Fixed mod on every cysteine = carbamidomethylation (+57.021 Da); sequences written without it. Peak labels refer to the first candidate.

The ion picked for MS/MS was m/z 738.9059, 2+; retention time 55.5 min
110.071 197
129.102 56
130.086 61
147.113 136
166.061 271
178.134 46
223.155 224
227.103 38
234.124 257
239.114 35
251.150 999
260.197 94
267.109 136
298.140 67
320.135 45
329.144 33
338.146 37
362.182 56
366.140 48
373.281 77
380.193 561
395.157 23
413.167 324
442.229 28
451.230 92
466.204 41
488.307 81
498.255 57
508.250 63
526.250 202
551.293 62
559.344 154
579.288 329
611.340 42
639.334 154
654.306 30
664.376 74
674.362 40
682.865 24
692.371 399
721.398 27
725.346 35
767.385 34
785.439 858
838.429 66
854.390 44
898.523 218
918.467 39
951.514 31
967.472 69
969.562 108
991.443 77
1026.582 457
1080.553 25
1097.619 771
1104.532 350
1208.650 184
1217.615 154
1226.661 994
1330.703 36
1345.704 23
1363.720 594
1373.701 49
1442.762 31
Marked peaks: 251.150 b2, 1226.661 y12, 785.439 y7, 1097.619 y11, 1363.720 y13, 380.193 b3, 1026.582 y10, 692.371 b7, 1104.532 b11, 579.288 b6, 413.167 PEAD internal, 223.155 a2, 898.523 y8, 526.250 PEADL internal, 110.071 imm. H, 1208.650 y12-18, 1217.615 b12, 559.344 y5, 639.334 PEADLI internal, 147.113 y1, 267.109 HE internal, 969.562 y9, 260.197 y2, 451.230 b4, 488.307 y4, 373.281 y3, 664.376 a7, 298.140 PEA internal, 508.250 b5, 551.293 a6, 130.086 y1-17, 129.102 y1-18, 362.182 b3-18, 320.135 HEA-18 internal, 674.362 b7-18, 918.467 b9, 227.103 PE internal, 338.146 HEA internal, 1330.703 b13, 239.114 HE-28 internal, 329.144 EAGA internal, 1345.704 y13-18
Peptide matches: {"LHEAGALPEADLIK": "secure, 99%"}
Modifications: none | Error: -0.8 ppm | Bond coverage: 12 of 13

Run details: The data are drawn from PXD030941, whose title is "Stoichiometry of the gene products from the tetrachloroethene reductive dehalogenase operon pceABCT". The digesting enzyme was trypsin. Instrument of acquisition: Orbitrap Exploris 480.